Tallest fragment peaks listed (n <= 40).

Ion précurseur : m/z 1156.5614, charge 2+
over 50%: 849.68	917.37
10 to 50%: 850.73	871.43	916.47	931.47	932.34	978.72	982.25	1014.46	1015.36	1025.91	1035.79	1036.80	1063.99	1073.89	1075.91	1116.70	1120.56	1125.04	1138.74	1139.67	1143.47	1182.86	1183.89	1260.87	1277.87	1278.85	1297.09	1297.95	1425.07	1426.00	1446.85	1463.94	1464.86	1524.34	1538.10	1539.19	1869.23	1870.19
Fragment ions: y7 = 849.68; y7 isotope = 850.73; b8-NH3 = 871.43; y8 = 978.72; y17++ = 1014.46; y9 = 1035.79; y18++ = 1063.99; y10 = 1182.86; y10 isotope = 1183.89; b11-NH3 = 1260.87; b11 = 1277.87; b11 isotope = 1278.85; y11 = 1297.09; y11 isotope = 1297.95; y12 = 1425.07; y12 isotope = 1426.00; b13-NH3 = 1446.85; b13 = 1463.94; b13 isotope = 1464.86
Suggested sequence: DAVQNNM(+15.99)VQNFGEPFFLAVR 0.90
Modified residues: oxidation on M7
Elemental formula: C103H154N28O31S
Calculated monoisotopic mass: 2311.1056 Da
Mass error: +1.2 ppm
Share of listed intensity explained: 57%
Bond coverage: 8 of 19
Precursor neutral mass: 2311.108 Da

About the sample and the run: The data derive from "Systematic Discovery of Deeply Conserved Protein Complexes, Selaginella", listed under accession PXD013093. Organism(s): Selaginella moellendorffii. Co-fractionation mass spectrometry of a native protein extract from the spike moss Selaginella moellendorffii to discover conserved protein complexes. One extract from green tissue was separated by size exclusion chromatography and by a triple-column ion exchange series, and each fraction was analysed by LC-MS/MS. Experimental condition: run type: fraction series; material: green tissue; extract: native protein extract, size exclusion chromatography; fraction: SEC fraction 12. Cleaved with trypsin. Mass spectrometer used: Orbitrap Fusion Lumos. Expect fragment mass errors of up to 0.5 m/z.